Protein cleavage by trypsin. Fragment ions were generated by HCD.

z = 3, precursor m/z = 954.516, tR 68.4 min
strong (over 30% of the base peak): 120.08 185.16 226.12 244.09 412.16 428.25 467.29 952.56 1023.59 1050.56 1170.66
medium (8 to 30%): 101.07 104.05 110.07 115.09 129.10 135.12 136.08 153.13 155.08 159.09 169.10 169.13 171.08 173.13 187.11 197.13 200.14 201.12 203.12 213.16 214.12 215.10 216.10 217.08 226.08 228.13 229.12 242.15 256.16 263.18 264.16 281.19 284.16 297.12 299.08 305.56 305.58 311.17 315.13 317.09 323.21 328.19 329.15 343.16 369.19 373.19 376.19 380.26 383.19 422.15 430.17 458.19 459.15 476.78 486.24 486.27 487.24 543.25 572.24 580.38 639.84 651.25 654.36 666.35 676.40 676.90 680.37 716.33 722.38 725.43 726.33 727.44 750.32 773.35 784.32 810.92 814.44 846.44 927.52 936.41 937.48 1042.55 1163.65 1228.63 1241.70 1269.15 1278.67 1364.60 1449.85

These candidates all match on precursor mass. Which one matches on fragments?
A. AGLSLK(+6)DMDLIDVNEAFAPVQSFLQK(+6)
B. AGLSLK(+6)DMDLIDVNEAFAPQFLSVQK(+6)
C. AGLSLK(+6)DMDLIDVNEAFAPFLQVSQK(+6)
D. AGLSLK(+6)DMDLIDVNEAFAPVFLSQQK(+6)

Final answer: B, AGLSLK(+6)DMDLIDVNEAFAPQFLSVQK(+6).

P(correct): 90%
Assigned peaks:
m/z 952.56: y8+
m/z 1023.59: y9+
m/z 1050.56: b10+
m/z 467.29: y4+
m/z 120.08: Imm-F
m/z 1170.66: y10+
m/z 428.25: internal LSVQ
m/z 937.48: b9+
m/z 373.19: internal PQF
m/z 639.84: b12++
m/z 1278.67: b12+
m/z 810.92: b15++
m/z 315.13: internal NEA
m/z 476.78: y8++
m/z 727.44: y6+
m/z 1241.70: y11+
m/z 135.12: y1-H2O+
m/z 242.15: b3+
m/z 580.38: y5+
m/z 101.07: a2+
m/z 1163.65: b11+
m/z 486.27: internal PQFL
m/z 328.19: internal IDV
m/z 153.13: y1+
m/z 311.17: b4-H2O+
m/z 458.19: internal DVNE
m/z 264.16: y2-NH3+
m/z 281.19: y2+
m/z 329.15: internal DVN
m/z 846.44: b16++
m/z 297.12: internal NEA-H2O
m/z 680.37: b13-H2O++
m/z 343.16: internal VNE
m/z 104.05: Imm-M
m/z 263.18: y2-H2O+
m/z 380.26: y3+